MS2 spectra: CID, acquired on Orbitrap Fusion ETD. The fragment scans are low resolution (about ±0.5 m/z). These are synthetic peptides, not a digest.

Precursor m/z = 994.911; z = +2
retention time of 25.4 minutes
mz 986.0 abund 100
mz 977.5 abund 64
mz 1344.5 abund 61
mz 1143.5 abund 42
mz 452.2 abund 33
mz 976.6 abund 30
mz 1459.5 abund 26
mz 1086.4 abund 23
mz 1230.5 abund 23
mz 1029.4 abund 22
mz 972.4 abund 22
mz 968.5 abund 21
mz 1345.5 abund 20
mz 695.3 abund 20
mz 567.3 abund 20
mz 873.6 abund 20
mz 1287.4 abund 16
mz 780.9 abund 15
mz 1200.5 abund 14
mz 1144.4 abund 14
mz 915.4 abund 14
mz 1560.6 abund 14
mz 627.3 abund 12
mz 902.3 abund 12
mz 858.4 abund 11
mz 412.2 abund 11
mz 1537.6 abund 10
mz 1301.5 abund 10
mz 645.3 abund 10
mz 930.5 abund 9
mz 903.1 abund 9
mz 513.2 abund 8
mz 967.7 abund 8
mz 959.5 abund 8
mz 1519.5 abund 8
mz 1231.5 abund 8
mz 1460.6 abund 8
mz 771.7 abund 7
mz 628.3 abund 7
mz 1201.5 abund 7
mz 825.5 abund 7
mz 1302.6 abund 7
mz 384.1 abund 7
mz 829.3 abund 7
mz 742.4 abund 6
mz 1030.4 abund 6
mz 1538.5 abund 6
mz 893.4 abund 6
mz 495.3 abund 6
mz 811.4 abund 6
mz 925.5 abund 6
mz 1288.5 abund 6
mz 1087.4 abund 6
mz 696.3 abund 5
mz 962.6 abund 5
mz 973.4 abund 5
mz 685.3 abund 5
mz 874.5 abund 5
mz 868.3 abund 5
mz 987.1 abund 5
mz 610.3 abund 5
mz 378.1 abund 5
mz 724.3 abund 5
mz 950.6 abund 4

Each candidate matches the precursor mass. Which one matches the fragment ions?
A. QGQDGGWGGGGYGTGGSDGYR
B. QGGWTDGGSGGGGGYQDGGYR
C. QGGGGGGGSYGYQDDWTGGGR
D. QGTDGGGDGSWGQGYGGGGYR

Candidate B.

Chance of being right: 0.99
Ion assignments:
452.2  y4
567.3  y5
695.3  y6
858.4  y7
915.4  y8
972.4  y9
1029.4  y10
1086.4  y11
1143.5  y12
1230.5  y13
1287.4  y14
1344.5  y15
1459.5  y16
1560.6  y17
780.9  y17++
902.3  y19++
645.3  b6
1537.6  b17
378.1  y3-NH3
893.4  y19-H2O++
412.2  b4-NH3
513.2  b5-NH3
627.3  b6-H2O
685.3  b7-NH3
742.4  b8-NH3
829.3  b9-NH3
1519.5  b17-H2O
986.0  precursor-H2O++
696.3  y6 iso1
973.4  y9 iso1
1030.4  y10 iso1
1087.4  y11 iso1
1144.4  y12 iso1
1231.5  y13 iso1
1288.5  y14 iso1
1345.5  y15 iso1
1460.6  y16 iso1
1538.5  b17 iso1